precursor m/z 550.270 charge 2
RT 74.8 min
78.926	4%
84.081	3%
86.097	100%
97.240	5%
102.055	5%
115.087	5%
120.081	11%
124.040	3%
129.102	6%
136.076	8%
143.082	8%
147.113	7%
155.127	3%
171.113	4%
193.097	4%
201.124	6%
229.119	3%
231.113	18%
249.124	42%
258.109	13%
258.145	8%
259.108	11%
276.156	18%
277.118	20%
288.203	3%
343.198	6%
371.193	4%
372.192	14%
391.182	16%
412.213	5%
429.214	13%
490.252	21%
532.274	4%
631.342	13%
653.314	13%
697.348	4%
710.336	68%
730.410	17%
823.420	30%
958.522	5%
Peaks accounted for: y1 +K at 147.11, y2 +E at 276.16, y3 +D at 391.18, y4 +V at 490.25, y5 +Y at 653.31, y6 +G at 710.34, y7 +L at 823.42, y7++ at 412.21, b2 +EF at 277.12, y1-H2O at 129.10, y2-H2O at 258.15, b2-H2O at 259.11, b3-H2O at 372.19, b4-H2O at 429.21, a1 at 102.06, a2 at 249.12, int LG at 171.11, immonium K-NH3 at 84.08, immonium L/I at 86.10, immonium F at 120.08, immonium Y at 136.08
Top hit: EFLGYVDEK
ID confidence: 0.99
Modifications: none
Chemical formula: C51H74N10O17
Theoretical neutral mass: 1098.5233 Da
Bond coverage: 7 of 8
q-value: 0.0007
Protein match: long-chain-fatty-acid--CoA ligase (Fatp1, E1JHE4)
Position in protein: 563-571
Organism: Drosophila melanogaster
Measured neutral mass: 1098.525 Da

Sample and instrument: The biological material was derived from Drosophila melanogaster. Conditions of this sample: strain: S2R+; material: cells; silac mix: Hakai knockdown (heavy) vs lacZ control knockdown (light), forward. Digested with trypsin. The spectra come from Q Exactive Plus, and fragmentation was by HCD.